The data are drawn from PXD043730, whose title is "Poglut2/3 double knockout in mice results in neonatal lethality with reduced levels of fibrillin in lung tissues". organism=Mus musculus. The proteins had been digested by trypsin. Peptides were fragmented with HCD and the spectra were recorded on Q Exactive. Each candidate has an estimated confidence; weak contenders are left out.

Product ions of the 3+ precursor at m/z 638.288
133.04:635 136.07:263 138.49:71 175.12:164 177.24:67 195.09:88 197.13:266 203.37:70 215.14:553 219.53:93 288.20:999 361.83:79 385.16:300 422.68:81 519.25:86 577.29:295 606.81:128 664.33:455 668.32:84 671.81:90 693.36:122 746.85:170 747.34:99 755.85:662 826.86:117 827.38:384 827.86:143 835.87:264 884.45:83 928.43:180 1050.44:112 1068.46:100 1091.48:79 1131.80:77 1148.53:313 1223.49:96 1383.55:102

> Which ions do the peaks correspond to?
{"imm. C(cam)": 133.04, "imm. Y": 136.07, "y1": 175.12, "int(GH)": 195.09, "a2": 215.14, "y2": 288.20, "b3-18": 385.16, "y5": 577.29, "y6": 664.33, "y12(2+)": 671.81, "y14-18(2+)": 746.85, "y14-17(2+)": 747.34, "y14(2+)": 755.85, "y15-18(2+)": 826.86, "y15(2+)": 835.87, "y8": 928.43, "b10-18": 1068.46, "y10": 1148.53}

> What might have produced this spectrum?
EIC(cam)PAGHGYTYSSSDIR
Confidence: confident

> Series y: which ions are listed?
y1, y2, y5, y6, y8, y10, y12, y14 and y15.